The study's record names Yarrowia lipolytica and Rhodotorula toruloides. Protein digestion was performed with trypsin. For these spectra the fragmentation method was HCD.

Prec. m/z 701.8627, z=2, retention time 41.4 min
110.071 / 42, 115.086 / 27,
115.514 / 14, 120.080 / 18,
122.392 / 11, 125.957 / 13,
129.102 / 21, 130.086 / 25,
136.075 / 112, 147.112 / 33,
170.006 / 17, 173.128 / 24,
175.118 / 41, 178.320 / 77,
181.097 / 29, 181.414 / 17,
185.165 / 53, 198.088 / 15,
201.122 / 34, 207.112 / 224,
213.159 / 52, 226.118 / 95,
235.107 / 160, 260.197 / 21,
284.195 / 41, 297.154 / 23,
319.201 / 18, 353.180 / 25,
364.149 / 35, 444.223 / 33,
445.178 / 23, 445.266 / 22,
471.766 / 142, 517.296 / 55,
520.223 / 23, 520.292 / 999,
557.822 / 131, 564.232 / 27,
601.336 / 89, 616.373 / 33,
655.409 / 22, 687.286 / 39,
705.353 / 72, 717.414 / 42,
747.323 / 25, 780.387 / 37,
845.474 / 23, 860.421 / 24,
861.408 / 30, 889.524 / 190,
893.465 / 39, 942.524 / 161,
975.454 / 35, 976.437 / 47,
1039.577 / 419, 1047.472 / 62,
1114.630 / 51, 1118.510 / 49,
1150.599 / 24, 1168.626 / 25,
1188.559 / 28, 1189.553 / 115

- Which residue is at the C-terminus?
  Lysine, symbol K.

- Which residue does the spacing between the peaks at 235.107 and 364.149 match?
  Gap of 129.042 observed, consistent with residue mass 129.043 for glutamate (E).

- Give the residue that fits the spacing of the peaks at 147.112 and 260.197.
  Gap: 113.085 | Match: leucine or isoleucine (L/I) | Residue mass: 113.084

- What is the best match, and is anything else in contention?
  AYEPPQTVEQIK
Conf.: 99%

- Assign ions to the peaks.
  147.112 y1
260.197 y2
517.296 y4
616.373 y5
717.414 y6
845.474 y7
942.524 y8
471.766 y8++
1039.577 y9
520.292 y9++
1168.626 y10
235.107 b2
364.149 b3
129.102 y1-H2O
130.086 y1-NH3
1150.599 y10-H2O
207.112 a2
173.128 int(TV-CO)
201.122 int(TV)
226.118 int(PQ)
136.075 Imm-Y

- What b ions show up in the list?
  b2 and b3.